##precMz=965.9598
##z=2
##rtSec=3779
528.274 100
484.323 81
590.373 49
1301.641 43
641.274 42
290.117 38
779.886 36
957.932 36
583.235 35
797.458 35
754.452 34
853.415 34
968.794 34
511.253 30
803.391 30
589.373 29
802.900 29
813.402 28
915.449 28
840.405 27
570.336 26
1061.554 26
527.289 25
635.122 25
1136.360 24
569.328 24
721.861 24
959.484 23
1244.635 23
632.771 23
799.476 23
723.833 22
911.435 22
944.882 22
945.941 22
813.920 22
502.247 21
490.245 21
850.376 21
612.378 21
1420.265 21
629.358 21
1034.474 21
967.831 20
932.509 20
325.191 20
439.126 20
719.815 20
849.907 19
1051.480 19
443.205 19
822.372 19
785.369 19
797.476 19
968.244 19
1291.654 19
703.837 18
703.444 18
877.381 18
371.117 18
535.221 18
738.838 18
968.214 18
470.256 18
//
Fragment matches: 589.373 (y5), 932.509 (y8 +DDL), 1061.554 (y9 +E), 802.900 (y13^2), 641.274 (b4), 799.476 (y7-H2O)
Putative peptide: YYWQQTEDDLTVTIR
Posterior probability: 60%
Alternative assignments: none of these, probability 40%
Measured neutral mass: 1929.905 Da

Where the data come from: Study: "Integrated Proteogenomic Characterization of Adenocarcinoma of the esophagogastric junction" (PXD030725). The sample under study is from Homo sapiens. Enzyme: trypsin. The instrument was autoflex.